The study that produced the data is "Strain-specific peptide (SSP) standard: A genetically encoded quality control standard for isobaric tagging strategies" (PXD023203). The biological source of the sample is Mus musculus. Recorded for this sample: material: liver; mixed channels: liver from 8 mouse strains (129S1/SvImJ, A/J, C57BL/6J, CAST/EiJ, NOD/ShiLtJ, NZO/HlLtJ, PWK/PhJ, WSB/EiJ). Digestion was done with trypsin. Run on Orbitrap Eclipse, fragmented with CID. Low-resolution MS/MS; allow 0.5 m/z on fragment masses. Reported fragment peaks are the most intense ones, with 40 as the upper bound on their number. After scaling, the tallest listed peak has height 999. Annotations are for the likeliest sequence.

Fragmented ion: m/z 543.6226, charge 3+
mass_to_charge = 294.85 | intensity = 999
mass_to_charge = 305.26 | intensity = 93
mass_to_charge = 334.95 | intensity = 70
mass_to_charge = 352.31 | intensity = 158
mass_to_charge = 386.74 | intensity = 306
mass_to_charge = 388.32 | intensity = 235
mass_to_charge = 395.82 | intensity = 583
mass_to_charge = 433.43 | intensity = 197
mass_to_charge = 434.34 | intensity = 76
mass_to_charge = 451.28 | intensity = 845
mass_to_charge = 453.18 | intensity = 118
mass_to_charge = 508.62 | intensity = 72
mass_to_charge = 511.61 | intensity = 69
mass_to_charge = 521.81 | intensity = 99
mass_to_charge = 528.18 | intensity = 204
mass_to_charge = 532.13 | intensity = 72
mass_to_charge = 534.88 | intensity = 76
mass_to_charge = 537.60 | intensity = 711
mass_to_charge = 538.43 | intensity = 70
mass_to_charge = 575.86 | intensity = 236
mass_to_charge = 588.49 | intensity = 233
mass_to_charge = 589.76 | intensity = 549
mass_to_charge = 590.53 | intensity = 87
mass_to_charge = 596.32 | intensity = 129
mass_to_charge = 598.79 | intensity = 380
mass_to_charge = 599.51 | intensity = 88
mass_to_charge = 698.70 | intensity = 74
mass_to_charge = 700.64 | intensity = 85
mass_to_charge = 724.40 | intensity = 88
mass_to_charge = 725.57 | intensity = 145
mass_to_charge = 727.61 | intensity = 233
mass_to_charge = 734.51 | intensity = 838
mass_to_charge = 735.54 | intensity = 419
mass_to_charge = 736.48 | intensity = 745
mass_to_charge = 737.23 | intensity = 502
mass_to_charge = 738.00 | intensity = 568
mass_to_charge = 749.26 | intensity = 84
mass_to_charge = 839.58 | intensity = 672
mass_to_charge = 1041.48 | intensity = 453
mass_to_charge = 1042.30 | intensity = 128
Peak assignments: 294.85 (y2²⁺); 451.28 (y1); 537.60 (prec-H2O³⁺); 839.58 (b4); 395.82 (y4²⁺); 589.76 (b7²⁺); 1041.48 (b6); 598.79 (y7²⁺); 588.49 (y2); 433.43 (b1 or y1-H2O); 352.31 (y3²⁺); 596.32 (b2); 1042.30 (b6 M+1); 453.18 (y5²⁺); 724.40 (b3)
Possible sequences:
1) [TMTpro]-QYQDSDHK[TMTpro]: near certain
Mods: a TMTpro tag on the N-terminus and a TMTpro tag on K8 | Molecular formula: C58[13C]14H111N15[15N]4O23 | Theoretical neutral mass: 1627.8451 Da | Matched intensity: 53% | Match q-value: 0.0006 | Observed mass: 1627.846 Da